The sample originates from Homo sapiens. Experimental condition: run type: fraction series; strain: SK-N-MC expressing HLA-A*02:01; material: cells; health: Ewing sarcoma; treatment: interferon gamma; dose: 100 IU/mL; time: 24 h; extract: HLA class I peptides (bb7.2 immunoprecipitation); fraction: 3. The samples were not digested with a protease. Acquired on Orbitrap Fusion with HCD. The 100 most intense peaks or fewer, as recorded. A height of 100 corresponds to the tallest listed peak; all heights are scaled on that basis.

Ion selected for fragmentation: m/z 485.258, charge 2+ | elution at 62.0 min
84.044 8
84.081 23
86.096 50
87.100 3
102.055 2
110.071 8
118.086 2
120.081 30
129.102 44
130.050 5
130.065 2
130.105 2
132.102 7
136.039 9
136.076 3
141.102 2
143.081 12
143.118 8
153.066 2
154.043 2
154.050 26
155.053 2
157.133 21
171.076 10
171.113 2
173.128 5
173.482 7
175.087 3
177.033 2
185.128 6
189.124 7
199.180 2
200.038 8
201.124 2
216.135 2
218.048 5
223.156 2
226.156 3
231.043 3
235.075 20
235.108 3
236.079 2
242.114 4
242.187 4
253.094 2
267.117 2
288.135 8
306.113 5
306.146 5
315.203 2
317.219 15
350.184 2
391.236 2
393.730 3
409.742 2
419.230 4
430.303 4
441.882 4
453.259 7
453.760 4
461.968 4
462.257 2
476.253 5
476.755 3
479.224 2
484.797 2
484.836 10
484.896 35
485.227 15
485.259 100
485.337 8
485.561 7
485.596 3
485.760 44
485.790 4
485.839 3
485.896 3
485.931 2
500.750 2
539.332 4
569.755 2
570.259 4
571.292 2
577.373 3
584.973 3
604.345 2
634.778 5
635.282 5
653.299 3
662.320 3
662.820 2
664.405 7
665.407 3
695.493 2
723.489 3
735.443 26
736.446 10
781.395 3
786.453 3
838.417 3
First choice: SM(ox)ASFLKGI
Est. probability: 99%
Competing matches: nothing close
PTMs: oxidation on M2
Molecular formula: C43H72N10O13S
Calculated monoisotopic mass: 968.5001 Da
Bonds covered: 7 of 8
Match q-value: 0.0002
Annotated peaks: K-NH3 immonium = 84.081, L/I immonium = 86.096, L/I immonium isotope = 87.100, F immonium = 120.081, y1 = 132.102, b2-CH4SO = 171.076, y2-H2O = 171.113, y2 = 189.124, b2 = 235.075, b2 isotope = 236.079, b3-CH4SO = 242.114, internal ASF-H2O = 288.135, b3 = 306.113, internal ASF = 306.146, y3 = 317.219, internal ASFL = 419.230, y4 = 430.303, precursor-CH4SO^2 = 453.259, precursor-CH4SO^2 isotope = 453.760, precursor-H2O^2 = 476.253, precursor-H2O^2 isotope = 476.755, precursor^2 = 485.259, y5 = 577.373, b6 = 653.299, y6 = 664.405, y6 isotope = 665.407, y7 = 735.443, y7 isotope = 736.446, b7 = 781.395, b8 = 838.417